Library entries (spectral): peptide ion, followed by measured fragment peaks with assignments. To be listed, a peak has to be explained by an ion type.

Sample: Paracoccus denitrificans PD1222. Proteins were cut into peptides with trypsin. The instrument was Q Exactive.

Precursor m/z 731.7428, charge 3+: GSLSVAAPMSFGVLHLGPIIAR
- 175.119 <46> [y1]
- 240.136 <64> [b3-18]
- 246.156 <16> [y2]
- 258.146 <35> [b3]
- 327.167 <54> [b4-18]
- 626.396 <76> [y6]
- 739.492 <28> [y7]
- 804.452 <100> [y15^2]
- 839.984 <40> [y16^2]
- 875.492 <42> [y17^2]
- 875.989 <60> [y17^2 isotope]
- 876.539 <56> [y8]
- 989.627 <59> [y9]
- 1145.720 <45> [y11]
- 1292.791 <13> [y12]
- 1379.803 <22> [y13]
Confidence: 99%

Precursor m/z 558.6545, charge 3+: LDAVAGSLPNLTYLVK
- 129.103 <48> [y1-18]
- 130.087 <26> [y1-17]
- 136.076 <48> [imm. Y]
- 143.118 <26> [int AV-28]
- 147.113 <48> [y1]
- 171.113 <21> [int AV]
- 184.109 <7> [int PN-28]
- 187.072 <8> [int DA]
- 198.088 <13> [int AGS-18]
- 201.124 <33> [a2]
- 212.103 <74> [int PN]
- 216.099 <18> [int AGS]
- 229.118 <58> [b2]
- 240.134 <7> [int GSL-18]
- 246.182 <25> [y2]
- 258.147 <7> [int GSL]
- 265.119 <8> [int TY]
- 286.141 <20> [int DAV]
- 300.156 <64> [b3]
- 325.187 <27> [int LPN]
- 357.177 <8> [int DAVA]
- 359.266 <16> [y3]
- 360.192 <7> [int LTY-18]
- 371.230 <16> [a4]
- 378.202 <24> [int LTY]
- 399.226 <8> [b4]
- 474.284 <57> [y8^2]
- 522.329 <28> [y4]
- 589.300 <17> [int PNLTY]
- 596.306 <21> [b7-18]
- 614.316 <6> [b7]
- 623.378 <42> [y5]
- 702.387 <25> [int PNLTYL]
- 736.463 <35> [y6]
- 833.483 <12> [y7-17]
- 850.507 <41> [y7]
- 930.533 <7> [y8-17]
- 947.560 <100> [y8]
Confidence: 99%

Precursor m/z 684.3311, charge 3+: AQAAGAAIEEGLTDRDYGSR
- 143.082 <3> [int AA]
- 171.113 <2> [int GL]
- 172.108 <4> [a2]
- 175.119 <25> [y1]
- 183.077 <40> [b2-17]
- 187.071 <2> [int EG]
- 200.103 <84> [b2]
- 254.114 <9> [b3-17]
- 271.140 <48> [b3]
- 299.136 <3> [y5^2]
- 314.184 <2> [a4]
- 325.152 <3> [b4-17]
- 342.177 <9> [b4]
- 377.186 <3> [y6^2]
- 382.173 <4> [b5-17]
- 453.208 <3> [b6-17]
- 482.237 <37> [y4]
- 570.276 <13> [y10^2]
- 597.265 <2> [y5]
- 634.798 <3> [y11^2]
- 699.317 <8> [y12^2]
- 753.369 <8> [y6]
- 755.862 <12> [y13^2]
- 791.379 <23> [y14^2]
- 826.899 <12> [y15^2]
- 855.409 <52> [y16^2]
- 890.925 <46> [y17^2]
- 926.446 <100> [y18^2]
- 981.960 <7> [y19-17^2]
Confidence: 99%

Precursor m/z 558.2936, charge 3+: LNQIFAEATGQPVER
- 120.081 <25> [imm. F]
- 145.097 <4> [int AT-28]
- 155.082 <5> [int AT-18]
- 159.078 <7> [int TG]
- 169.134 <6> [int PV-28]
- 173.092 <10> [int AT]
- 175.119 <28> [y1]
- 186.087 <8> [int GQ]
- 191.118 <6> [int FA-28]
- 197.129 <8> [int PV]
- 201.087 <13> [int AE]
- 211.108 <5> [b2-17]
- 214.155 <8> [int QI-28]
- 219.113 <8> [int FA]
- 226.120 <4> [int QP]
- 228.134 <12> [b2]
- 233.165 <4> [int IF-28]
- 242.149 <5> [int QI]
- 243.109 <12> [int NQ]
- 250.645 <16> [y4^2]
- 261.159 <4> [int IF]
- 287.135 <10> [y2-17]
- 304.163 <8> [y2]
- 305.669 <5> [y5-18^2]
- 339.166 <7> [b3-17]
- 348.155 <5> [int FAE]
- 356.193 <29> [b3]
- 403.231 <10> [y3]
- 469.276 <7> [b4]
- 483.257 <7> [y4-17]
- 500.283 <100> [y4]
- 503.262 <4> [int NQIF]
- 611.320 <5> [y5-17]
- 616.350 <5> [b5]
- 628.342 <10> [y5]
- 668.339 <6> [y6-17]
- 685.363 <41> [y6]
- 786.412 <25> [y7]
- 816.425 <7> [b7]
- 839.440 <5> [y8-18]
- 857.451 <13> [y8]
- 968.483 <5> [y9-18]
- 986.498 <4> [y9]
Confidence: 99%

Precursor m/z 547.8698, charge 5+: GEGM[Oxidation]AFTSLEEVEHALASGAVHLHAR
- 201.124 <46> [int SL]
- 205.065 <42> [int GM[Oxidation]]
- 209.104 <26> [int HA]
- 215.138 <18> [int LE-28]
- 231.097 <17> [int EE-28]
- 243.134 <22> [int LE]
- 246.157 <29> [y2]
- 259.093 <21> [int EE]
- 276.102 <44> [int GM[Oxidation]A]
- 317.182 <86> [y5^2]
- 383.215 <91> [y3]
- 391.129 <15> [b4]
- 430.746 <14> [y8^2]
- 447.248 <20> [y13^3]
- 447.583 <24> [y13^3 isotope]
- 462.167 <21> [b5]
- 474.266 <18> [y9^2]
- 490.269 <15> [y14^3]
- 496.300 <94> [y4]
- 509.782 <54> [y10^2]
- 523.285 <49> [y15^3]
- 591.227 <16> [b6-18]
- 601.842 <60> [y12^2]
- 609.229 <26> [b6]
- 609.318 <81> [y17^3]
- 609.651 <99> [y17^3 isotope]
- 633.356 <100> [y5]
- 647.011 <18> [y18^3]
- 647.348 <25> [y18^3 isotope]
- 670.369 <53> [y13^2]
- 692.277 <18> [b7-18]
- 732.429 <20> [y6]
- 779.308 <44> [b8-18]
- 860.484 <23> [y8]
- 947.520 <42> [y9]
- 1018.548 <24> [y10]
Confidence: 99%

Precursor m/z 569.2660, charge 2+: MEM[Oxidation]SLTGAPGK
- 84.045 <10> [imm. E-18]
- 84.082 <26> [imm. K-17]
- 86.097 <37> [imm. L/I]
- 102.055 <15> [imm. E]
- 104.054 <59> [imm. M]
- 129.102 <40> [y1-18]
- 147.113 <34> [y1]
- 201.123 <11> [int SL]
- 204.135 <10> [y2]
- 233.096 <34> [a2]
- 261.091 <42> [b2]
- 301.187 <100> [y3]
- 429.246 <12> [y5]
- 530.291 <27> [y6]
- 730.407 <28> [y8]
- 877.445 <12> [y9]
Confidence: 99%